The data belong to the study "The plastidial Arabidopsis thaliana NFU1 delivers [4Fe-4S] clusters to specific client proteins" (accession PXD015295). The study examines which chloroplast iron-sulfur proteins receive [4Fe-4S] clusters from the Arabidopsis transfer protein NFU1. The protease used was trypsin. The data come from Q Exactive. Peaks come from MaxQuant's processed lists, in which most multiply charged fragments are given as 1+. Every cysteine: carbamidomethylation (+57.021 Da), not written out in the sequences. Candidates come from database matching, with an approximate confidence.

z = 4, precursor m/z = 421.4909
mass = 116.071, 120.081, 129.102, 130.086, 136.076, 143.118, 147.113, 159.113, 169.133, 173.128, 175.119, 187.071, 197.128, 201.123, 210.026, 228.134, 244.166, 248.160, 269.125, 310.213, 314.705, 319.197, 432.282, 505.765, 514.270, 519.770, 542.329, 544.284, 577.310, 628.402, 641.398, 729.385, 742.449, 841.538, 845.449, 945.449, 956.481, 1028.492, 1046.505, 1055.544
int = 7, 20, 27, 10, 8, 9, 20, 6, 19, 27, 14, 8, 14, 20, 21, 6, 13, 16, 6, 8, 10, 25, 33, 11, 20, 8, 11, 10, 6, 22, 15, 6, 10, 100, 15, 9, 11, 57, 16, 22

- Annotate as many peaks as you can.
  147.113 (y1), 248.160 (y2), 319.197 (y3), 432.282 (y4), 628.402 (y6), 314.705 (y6++), 956.481 (b8), 1055.544 (b9), 129.102 (y1-H2O), 130.086 (y1-NH3), 116.071 (y2-NH3++), 269.125 (b2-NH3), 310.213 (int. PVI)

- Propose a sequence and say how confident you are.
  ERVEKGEQVPVIATK (prob. 99%)

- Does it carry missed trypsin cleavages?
  Missed after R2 and K5; count 2.

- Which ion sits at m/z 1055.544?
  At m/z 1055.544 the ion is b9, which denotes the first 9 residues (ERVEKGEQV), charge 1+.